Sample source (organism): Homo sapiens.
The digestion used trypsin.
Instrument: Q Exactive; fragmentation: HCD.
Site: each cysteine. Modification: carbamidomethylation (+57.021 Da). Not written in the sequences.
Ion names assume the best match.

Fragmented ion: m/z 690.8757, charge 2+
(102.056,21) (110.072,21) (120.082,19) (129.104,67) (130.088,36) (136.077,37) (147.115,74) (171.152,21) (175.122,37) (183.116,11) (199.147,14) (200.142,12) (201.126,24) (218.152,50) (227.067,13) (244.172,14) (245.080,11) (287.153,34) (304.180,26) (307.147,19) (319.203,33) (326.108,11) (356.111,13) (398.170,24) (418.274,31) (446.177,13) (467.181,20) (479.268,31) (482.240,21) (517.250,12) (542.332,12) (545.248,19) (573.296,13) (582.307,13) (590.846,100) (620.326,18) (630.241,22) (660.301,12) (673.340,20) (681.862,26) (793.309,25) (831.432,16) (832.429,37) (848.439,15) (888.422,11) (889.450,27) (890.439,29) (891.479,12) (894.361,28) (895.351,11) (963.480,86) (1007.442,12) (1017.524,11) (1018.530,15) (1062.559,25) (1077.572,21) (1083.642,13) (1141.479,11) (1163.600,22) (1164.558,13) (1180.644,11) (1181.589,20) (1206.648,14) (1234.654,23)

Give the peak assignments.
120.082 → imm F
129.104 → y1-H2O
130.088 → y1-NH3
136.077 → imm Y
147.115 → y1
200.142 → y2-H2O
201.126 → y2-NH3
218.152 → y2
287.153 → b2-NH3
304.180 → b2
319.203 → y3
418.274 → y4
482.240 → b8(2+)
573.296 → b10-H2O(2+)
582.307 → b10(2+)
831.432 → b7-NH3
963.480 → b8
1062.559 → b9
1077.572 → y10
1163.600 → b10

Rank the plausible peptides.
FRPGQYVDVTAK [secure, 99%]

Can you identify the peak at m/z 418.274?
The ion y4 gives the peak at m/z 418.274; it corresponds to the last 4 residues (VTAK), charge 1+.